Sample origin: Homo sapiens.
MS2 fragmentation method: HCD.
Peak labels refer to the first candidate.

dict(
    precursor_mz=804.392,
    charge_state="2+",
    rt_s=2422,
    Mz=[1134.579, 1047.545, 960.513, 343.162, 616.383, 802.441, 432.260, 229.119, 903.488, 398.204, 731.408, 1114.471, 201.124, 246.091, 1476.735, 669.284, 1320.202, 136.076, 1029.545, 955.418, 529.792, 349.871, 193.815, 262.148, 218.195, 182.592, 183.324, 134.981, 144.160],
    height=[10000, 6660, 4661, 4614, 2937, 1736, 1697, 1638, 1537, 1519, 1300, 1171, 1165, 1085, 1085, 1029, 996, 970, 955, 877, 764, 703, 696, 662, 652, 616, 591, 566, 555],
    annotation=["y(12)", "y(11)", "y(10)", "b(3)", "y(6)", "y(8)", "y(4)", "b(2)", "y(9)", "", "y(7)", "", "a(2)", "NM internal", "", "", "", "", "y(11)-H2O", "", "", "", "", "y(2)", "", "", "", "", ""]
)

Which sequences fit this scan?
VENMSSGTADALGLSR
Certainty: firm, 99%

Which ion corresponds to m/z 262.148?
m/z 262.148, ion y(2), the last 2 residues (SR), charge 1+.

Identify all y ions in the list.
y2, y4, y6, y7, y8, y9, y10, y11 and y12.

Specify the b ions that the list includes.
b2 and b3.

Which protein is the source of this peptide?
PRKCA-binding protein (PICK1, Q9NRD5), residues 126 to 141.